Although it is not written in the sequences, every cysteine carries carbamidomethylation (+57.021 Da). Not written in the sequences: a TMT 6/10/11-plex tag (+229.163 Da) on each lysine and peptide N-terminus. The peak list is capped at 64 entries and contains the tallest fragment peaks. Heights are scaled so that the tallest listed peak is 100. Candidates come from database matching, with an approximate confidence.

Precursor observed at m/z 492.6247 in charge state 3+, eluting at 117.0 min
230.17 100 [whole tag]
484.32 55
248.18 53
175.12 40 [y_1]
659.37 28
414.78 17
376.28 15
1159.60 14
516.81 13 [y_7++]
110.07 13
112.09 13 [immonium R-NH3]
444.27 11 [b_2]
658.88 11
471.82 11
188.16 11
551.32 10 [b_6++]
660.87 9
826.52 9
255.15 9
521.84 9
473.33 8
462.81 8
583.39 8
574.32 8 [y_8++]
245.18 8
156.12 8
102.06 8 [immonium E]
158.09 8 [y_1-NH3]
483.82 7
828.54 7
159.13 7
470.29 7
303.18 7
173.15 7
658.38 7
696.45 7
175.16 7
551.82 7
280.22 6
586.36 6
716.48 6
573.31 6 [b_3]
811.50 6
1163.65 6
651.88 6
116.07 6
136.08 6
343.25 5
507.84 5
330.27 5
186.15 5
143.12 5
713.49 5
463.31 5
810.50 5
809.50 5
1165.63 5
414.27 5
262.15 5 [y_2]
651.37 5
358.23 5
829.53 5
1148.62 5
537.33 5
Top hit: VDENGKISR
Est. probability: 90%
Other candidates: none
Mods: only the fixed ones
Calculated monoisotopic mass: 1474.8509 Da
Explained intensity: 31%
Species: Mus musculus
Neutral mass: 1474.852 Da
Residues whose order the peaks leave open: N4-K6

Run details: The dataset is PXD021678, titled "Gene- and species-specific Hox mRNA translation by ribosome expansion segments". The sample was prepared from Mus musculus. The proteins underwent trypsin digestion. The spectra come from LTQ Orbitrap Elite, and fragmentation was by HCD.